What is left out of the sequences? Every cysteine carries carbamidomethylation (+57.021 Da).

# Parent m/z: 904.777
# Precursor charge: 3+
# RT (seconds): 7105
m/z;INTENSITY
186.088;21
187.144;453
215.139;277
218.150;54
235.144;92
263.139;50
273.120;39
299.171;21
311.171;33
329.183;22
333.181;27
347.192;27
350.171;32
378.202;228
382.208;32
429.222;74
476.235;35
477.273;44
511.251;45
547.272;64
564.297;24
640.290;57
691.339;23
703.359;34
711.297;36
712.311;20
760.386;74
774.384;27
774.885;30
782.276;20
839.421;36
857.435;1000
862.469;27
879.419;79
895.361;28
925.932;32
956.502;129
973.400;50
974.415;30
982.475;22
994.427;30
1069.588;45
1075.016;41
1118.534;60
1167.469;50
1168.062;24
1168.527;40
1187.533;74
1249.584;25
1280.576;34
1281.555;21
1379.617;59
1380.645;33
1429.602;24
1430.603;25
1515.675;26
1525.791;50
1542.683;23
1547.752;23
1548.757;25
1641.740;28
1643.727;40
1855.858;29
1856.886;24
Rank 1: TIYVSGQIGMDPSSGQLVPGGVAEEAK and a sodium ion in place of a proton (+21.982 Da), position not fixed by the fragments
ID confidence: 90%
Observed mass: 2711.309 Da
Peak identities: int(GQ) at 186.088, a2 at 187.144, b2 at 215.139, y2 at 218.150, int(YV-CO) at 235.144, int(YV) at 263.139, int(SGQ) at 273.120, int(GQI) at 299.171, int(VPGG) at 311.171, y3-H2O at 329.183, y3 at 347.192, int(YVS) at 350.171, b3 at 378.202, int(PGGVA) at 382.208, y9++ at 429.222, y4 at 476.235, b4 at 477.273, int(PGGVAE) at 511.251, y5 at 547.272, b5 at 564.297, y7 at 703.359, y8 at 760.386, y9-H2O at 839.421, y9 at 857.435, b8 at 862.469, y19++ at 925.932, y10 at 956.502, y20++ at 982.475, y11 at 1069.588, y22++ at 1075.016, y23++ at 1118.534, y24++ at 1168.062, b11 at 1187.533, y25++ at 1249.584, b15 at 1515.675, y16 at 1525.791, b16 at 1643.727

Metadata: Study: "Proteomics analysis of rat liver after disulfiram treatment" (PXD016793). Species: Rattus norvegicus. Protein digestion was performed with trypsin. The mass spectrometer used was Q Exactive, with HCD as the fragmentation method.